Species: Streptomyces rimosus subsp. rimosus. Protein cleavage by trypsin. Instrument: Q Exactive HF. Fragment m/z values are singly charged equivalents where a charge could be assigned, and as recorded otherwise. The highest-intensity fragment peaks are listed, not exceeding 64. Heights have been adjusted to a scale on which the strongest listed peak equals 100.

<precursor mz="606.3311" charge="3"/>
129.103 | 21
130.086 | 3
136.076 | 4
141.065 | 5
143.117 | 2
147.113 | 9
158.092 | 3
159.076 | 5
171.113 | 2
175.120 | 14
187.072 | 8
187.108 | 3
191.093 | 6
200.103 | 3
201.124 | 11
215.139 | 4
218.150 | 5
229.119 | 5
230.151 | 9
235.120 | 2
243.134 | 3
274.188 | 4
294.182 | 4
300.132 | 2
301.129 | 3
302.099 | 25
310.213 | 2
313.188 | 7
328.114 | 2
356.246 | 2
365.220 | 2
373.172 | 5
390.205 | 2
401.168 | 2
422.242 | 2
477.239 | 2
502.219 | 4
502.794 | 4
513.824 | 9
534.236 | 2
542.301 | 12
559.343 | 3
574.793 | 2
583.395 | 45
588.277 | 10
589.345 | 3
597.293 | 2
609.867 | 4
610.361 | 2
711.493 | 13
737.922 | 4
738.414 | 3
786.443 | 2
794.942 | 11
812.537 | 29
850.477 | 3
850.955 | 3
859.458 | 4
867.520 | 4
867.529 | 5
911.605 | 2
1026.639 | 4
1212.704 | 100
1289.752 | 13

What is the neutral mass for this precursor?
The calculation (m/z − 1.00728) × 3 returns 1815.971 Da.

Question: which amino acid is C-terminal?
Arginine (R).

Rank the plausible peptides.
VENGQATLHPIAGTRPR
Estimated confidence: 0.99

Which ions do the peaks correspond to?
y(1)-NH3: 158.09
y(1): 175.12
a(2): 201.12
b(2): 229.12
y(9) 2+: 502.79
y(10) 2+: 559.34
y(11) 2+: 609.87
y(14) 2+: 737.92
y(15) 2+: 794.94
y(16)-NH3 2+: 850.96
y(16) 2+: 859.46
y(8): 867.52
y(12): 1289.75

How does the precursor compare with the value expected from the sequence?
The theoretical m/z is 606.3307, which gives an error of +0.6 ppm.

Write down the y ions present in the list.
y1, y8, y9, y10, y11, y12, y14, y15 and y16.

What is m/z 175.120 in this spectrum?
The ion at m/z 175.120 is y(1), corresponding to the last residue (R), charge 1+.

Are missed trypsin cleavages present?
Missed cleavages: none.